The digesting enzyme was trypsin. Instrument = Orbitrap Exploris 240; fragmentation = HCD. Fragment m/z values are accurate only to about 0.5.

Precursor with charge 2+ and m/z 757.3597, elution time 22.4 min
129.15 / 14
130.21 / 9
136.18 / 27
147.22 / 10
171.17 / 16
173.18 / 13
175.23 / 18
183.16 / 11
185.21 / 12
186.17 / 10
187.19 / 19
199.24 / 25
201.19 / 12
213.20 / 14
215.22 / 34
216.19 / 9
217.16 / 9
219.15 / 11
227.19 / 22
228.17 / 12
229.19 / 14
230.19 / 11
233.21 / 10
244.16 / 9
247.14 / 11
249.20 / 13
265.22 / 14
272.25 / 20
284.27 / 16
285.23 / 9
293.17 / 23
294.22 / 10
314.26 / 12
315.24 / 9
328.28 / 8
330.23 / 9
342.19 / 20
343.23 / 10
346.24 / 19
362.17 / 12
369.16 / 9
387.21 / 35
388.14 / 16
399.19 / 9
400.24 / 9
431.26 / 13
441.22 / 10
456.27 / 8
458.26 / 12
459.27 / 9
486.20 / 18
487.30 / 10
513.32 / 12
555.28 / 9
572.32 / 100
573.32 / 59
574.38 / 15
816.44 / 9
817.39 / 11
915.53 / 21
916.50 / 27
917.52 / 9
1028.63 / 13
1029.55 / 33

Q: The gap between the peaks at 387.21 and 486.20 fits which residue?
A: Difference 98.99, in line with valine (V) (residue mass 99.07).

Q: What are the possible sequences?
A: GDVDVIVEDPEGNR
Confidence: almost certain, 99%

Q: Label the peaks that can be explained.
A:
b2 173.18
y1 175.23
a3 244.16
b3 272.25
y3-18 328.28
y3 346.24
b4-18 369.16
b4 387.21
b5 486.20
y5-17 or y10-18(2+) 555.28
y5 572.32
y7 816.44
y8 915.53
y9 1028.63

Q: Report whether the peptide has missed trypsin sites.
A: There are none.

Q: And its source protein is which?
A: Filamin-like isoform X1 (LOC409697, A0A7M7L0I8), residues 316 to 329.